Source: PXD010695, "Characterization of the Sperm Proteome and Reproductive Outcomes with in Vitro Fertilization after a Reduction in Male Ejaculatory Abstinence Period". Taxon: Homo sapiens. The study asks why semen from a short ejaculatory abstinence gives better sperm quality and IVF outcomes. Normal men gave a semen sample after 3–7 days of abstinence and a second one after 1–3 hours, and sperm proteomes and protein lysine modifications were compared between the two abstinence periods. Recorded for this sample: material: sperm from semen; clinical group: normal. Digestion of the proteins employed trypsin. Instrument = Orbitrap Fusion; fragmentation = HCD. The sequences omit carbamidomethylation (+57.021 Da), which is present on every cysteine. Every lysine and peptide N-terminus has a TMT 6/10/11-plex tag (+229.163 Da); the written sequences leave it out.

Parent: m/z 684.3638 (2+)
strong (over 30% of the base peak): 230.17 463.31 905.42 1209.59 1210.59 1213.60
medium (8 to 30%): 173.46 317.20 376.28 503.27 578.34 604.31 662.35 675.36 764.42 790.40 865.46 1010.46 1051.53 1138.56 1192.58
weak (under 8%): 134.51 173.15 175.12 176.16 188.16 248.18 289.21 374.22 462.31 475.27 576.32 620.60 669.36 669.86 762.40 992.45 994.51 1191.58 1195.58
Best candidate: SGETWDSK (99%)
PTMs: only the fixed ones
Chemical formula: C54[13C]8H96N12[15N]2O20
Precursor error: -0.3 ppm
Cleavages seen: 7 of 7
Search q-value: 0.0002
Precursor neutral mass: 1366.713 Da
Order not shown by the fragments: none
Assignments: tag ion (230.17); a1+ (289.21); b1+ (317.20); b2+ (374.22); y1+ (376.28); y2+ (463.31); a3+ (475.27); b3+ (503.27); a4+ (576.32); y3+ (578.34); b4+ (604.31); precursor-H2O++ (675.36); a5+ (762.40); y4+ (764.42); b5+ (790.40); y5+ (865.46); b6+ (905.42); b7+ (992.45); y6+ (994.51); y7+ (1051.53)